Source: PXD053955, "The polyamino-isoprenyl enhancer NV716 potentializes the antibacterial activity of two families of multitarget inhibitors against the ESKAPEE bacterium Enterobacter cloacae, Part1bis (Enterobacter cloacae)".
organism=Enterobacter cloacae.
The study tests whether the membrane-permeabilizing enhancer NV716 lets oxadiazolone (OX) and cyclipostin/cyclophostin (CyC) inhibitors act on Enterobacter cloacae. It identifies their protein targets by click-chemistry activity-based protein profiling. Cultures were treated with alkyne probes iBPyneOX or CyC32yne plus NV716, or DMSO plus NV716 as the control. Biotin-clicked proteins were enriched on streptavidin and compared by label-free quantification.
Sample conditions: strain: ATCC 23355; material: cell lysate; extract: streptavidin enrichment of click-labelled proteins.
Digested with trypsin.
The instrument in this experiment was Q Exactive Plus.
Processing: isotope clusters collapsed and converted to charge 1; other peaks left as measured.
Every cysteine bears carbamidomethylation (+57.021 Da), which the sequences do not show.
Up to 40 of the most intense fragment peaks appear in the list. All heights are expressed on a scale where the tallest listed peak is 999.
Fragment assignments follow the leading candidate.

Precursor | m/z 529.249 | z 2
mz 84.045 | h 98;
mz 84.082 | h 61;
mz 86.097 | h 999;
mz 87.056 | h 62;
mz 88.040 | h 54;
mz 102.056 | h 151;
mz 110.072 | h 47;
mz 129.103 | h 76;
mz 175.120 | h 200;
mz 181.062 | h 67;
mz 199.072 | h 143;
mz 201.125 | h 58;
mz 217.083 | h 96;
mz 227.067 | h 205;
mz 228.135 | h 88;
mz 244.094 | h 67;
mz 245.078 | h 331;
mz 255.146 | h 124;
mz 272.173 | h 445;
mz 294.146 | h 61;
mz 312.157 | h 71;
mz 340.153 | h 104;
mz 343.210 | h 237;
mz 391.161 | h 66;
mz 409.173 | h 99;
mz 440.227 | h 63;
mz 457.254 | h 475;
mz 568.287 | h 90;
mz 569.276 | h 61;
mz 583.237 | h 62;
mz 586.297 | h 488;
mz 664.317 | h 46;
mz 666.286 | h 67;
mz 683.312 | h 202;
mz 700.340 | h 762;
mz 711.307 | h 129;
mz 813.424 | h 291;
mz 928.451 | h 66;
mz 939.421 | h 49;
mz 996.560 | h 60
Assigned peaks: 175.120 = y(1), 272.173 = y(2), 343.210 = y(3), 457.254 = y(4), 586.297 = y(5), 700.340 = y(6), 813.424 = y(7), 928.451 = y(8), 245.078 = b(2), 255.146 = y(2)-NH3, 440.227 = y(4)-NH3, 568.287 = y(5)-H2O, 683.312 = y(6)-NH3, 227.067 = b(2)-H2O, 340.153 = b(3)-H2O, 583.237 = b(5)-H2O, 102.056 = a(1), 217.083 = a(2), 228.135 = int. LN, 244.094 = int. NE, 84.045 = E-H2O immonium, 86.097 = L/I immonium, 87.056 = N immonium, 88.040 = D immonium
First choice: EDLNENAPR
Probability correct: 99%
Molecular formula: C42H68N14O18 | Intensity explained: 83% | Neutral mass: 1056.483 Da | Order taken from the database: none